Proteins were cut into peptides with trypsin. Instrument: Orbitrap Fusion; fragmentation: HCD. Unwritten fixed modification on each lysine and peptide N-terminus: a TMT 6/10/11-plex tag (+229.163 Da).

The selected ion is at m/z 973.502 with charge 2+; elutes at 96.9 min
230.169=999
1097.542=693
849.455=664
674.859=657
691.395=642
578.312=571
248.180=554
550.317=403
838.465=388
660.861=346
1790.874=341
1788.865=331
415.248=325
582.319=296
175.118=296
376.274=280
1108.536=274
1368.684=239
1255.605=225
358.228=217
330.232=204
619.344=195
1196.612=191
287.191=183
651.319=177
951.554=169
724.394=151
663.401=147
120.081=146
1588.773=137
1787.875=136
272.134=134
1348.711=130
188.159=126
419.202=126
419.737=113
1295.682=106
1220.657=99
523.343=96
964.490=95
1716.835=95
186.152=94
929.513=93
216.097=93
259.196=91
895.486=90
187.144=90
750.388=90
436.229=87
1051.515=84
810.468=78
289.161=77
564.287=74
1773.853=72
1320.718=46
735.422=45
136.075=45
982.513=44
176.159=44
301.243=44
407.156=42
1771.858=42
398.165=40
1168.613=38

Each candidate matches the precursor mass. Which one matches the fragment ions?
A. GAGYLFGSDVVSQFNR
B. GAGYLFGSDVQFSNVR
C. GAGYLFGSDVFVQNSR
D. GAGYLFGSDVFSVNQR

A - GAGYLFGSDVVSQFNR.

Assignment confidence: 99%
Fragment assignments:
  230.169 intact tag
  1097.542 b9
  849.455 y7
  691.395 b5
  578.312 b4
  550.317 a4
  838.465 b6
  415.248 b3
  175.118 y1
  1108.536 y10
  1368.684 y12
  1255.605 y11
  358.228 b2
  330.232 a2
  1196.612 b10
  287.191 b1
  651.319 y5
  663.401 a5
  120.081 Imm-F
  1588.773 y14
  272.134 y2-NH3
  419.202 y3-NH3
  1295.682 b11
  964.490 y8
  216.097 int. SQ
  259.196 a1
  895.486 b7
  750.388 y6
  436.229 y3
  1051.515 y9
  810.468 a6
  289.161 y2
  564.287 y4
  136.075 Imm-Y
  982.513 b8
  407.156 int. FGSD
  1168.613 a10